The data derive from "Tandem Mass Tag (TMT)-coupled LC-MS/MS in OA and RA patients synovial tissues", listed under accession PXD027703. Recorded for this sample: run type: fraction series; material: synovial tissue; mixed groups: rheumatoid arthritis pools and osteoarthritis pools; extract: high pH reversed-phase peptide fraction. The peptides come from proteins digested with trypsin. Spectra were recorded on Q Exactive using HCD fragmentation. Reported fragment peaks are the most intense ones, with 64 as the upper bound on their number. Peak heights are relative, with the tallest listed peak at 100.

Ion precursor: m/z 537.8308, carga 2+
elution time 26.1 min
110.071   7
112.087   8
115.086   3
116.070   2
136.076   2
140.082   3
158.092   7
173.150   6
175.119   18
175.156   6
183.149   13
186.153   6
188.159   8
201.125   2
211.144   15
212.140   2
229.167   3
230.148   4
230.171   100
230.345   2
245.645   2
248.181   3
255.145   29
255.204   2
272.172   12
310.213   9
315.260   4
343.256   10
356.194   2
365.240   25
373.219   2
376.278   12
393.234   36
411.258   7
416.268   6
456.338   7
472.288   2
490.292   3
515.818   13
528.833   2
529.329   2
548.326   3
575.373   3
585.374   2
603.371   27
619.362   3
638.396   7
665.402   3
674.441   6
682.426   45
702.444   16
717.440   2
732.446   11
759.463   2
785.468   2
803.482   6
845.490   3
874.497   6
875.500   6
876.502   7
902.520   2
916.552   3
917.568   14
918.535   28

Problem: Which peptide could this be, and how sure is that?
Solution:
  (+229.16)-YPIVTPR (almost certain)

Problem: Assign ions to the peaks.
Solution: whole tag 230.171 | y6 682.426 | b1 393.234 | y2-NH3 255.145 | b3 603.371 | a1 365.240 | y1 175.119 | b4 702.444 | y2 272.172 | int PIV 310.213 | imm. R-NH3 112.087 | int PIVT 411.258 | y1-NH3 158.092 | a4 674.441 | b5 803.482 | b2 490.292 | a3 575.373 | y6-NH3 665.402 | y3-NH3 356.194 | imm. Y 136.076 | y5 585.374 | y3 373.219 | y4 472.288 | b5-H2O 785.468

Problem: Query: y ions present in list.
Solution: y1, y2, y3, y4, y5 and y6.

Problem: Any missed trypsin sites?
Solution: The peptide contains none.

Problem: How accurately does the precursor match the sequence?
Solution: The deviation from the calculated m/z of 537.8291 is +3.2 ppm.

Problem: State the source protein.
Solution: Aggrecan core protein (ACAN, P16112), residues 634 to 640.